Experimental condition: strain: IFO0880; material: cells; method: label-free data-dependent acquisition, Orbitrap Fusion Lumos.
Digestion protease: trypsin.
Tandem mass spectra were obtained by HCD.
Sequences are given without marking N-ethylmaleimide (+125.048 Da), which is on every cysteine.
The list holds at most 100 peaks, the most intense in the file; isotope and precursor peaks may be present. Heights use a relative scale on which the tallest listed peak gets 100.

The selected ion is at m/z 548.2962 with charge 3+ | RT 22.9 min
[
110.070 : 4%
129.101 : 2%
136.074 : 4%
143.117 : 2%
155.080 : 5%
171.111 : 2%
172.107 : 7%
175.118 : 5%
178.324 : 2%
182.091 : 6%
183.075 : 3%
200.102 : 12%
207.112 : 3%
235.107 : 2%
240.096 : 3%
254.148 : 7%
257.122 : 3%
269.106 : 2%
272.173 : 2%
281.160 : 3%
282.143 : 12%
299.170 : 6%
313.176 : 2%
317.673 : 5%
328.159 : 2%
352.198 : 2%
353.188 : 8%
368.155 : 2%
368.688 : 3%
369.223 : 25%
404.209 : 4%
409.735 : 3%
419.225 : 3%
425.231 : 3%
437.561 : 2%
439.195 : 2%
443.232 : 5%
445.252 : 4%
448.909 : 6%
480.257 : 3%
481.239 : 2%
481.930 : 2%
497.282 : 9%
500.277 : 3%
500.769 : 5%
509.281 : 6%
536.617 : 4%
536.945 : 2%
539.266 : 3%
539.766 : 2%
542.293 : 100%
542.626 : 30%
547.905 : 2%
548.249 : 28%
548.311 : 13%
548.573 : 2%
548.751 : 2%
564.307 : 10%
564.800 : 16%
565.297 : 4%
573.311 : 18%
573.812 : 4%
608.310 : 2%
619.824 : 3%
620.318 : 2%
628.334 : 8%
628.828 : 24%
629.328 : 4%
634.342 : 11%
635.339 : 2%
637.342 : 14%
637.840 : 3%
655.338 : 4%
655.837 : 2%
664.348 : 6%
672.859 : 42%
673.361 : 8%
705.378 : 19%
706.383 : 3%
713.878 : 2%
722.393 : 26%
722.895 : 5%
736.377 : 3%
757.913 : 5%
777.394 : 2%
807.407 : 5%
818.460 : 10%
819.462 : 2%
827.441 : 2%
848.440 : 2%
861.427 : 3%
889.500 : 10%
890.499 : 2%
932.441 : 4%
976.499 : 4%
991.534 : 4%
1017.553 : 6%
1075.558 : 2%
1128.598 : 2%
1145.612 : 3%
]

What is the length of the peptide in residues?
It has 15 residues.

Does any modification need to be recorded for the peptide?
No, nothing to report.

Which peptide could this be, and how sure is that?
QAVAQQQAIAHQPPR
Confidence: 99%

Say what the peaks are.
110.070 -> immonium H, 143.117 -> AV-CO internal, 171.111 -> AV internal, 172.107 -> a2, 175.118 -> y1, 182.091 -> b2-H2O, 183.075 -> b2-NH3, 200.102 -> b2, 257.122 -> QQ internal, 272.173 -> y2, 281.160 -> b3-H2O, 282.143 -> b3-NH3, 299.170 -> b3, 317.673 -> y5(2+), 328.159 -> AQQ internal, 352.198 -> b4-H2O, 353.188 -> y6(2+), 369.223 -> y3, 409.735 -> y7(2+), 445.252 -> y8(2+), 448.909 -> y12(3+), 480.257 -> b5-H2O, 481.239 -> b5-NH3, 481.930 -> y13(3+), 497.282 -> y4, 500.769 -> y9-NH3(2+), 509.281 -> y9(2+), 542.293 -> precursor-H2O(3+), 542.626 -> precursor-H2O(3+) iso1, 564.800 -> b11-H2O(2+), 565.297 -> b11-H2O(2+) iso1, 573.311 -> y10(2+), 573.812 -> y10(2+) iso1, 608.310 -> b6-H2O, 628.828 -> b12-H2O(2+), 629.328 -> b12-H2O(2+) iso1, 634.342 -> y5, 637.342 -> y11(2+), 637.840 -> y11(2+) iso1, 664.348 -> y12-NH3(2+), 672.859 -> y12(2+), 673.361 -> y12(2+) iso1, 705.378 -> y6, 706.383 -> y6 iso1, 713.878 -> y13-NH3(2+), 722.393 -> y13(2+), 722.895 -> y13(2+) iso1, 736.377 -> b7-H2O, 757.913 -> y14(2+), 807.407 -> b8-H2O, 818.460 -> y7, 819.462 -> y7 iso1, 889.500 -> y8, 890.499 -> y8 iso1, 991.534 -> b10-H2O, 1017.553 -> y9, 1128.598 -> b11-H2O, 1145.612 -> y10